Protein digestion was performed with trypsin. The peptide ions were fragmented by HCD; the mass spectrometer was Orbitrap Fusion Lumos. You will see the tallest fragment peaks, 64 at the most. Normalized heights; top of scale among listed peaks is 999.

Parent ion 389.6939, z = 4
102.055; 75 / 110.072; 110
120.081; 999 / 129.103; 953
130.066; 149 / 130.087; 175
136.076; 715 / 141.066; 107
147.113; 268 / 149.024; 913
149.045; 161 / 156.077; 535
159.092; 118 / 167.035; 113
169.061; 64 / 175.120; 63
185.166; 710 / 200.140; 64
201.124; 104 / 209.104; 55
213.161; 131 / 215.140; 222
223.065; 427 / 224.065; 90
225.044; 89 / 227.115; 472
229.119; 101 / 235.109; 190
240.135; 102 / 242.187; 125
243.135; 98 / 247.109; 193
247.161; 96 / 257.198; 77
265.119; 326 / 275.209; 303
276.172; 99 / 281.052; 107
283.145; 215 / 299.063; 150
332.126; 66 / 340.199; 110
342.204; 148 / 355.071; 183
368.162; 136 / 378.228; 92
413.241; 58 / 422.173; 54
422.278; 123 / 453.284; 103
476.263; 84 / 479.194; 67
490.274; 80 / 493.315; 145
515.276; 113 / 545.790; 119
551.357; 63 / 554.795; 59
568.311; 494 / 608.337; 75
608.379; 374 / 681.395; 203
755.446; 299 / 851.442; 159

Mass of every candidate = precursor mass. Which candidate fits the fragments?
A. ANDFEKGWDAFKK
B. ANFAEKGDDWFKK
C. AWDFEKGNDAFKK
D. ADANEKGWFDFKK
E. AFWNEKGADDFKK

Select A (ANDFEKGWDAFKK).

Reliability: 99%
Identified fragments:
102.055 immonium E
120.081 immonium F
129.103 y1-H2O
130.087 y1-NH3
147.113 y1
159.092 immonium W
169.061 b2-NH3
247.161 y4^2+
257.198 y2-H2O
275.209 y2
422.278 y3
490.274 y8^2+
493.315 y4
545.790 y9-H2O^2+
554.795 y9^2+
608.337 y5
851.442 y7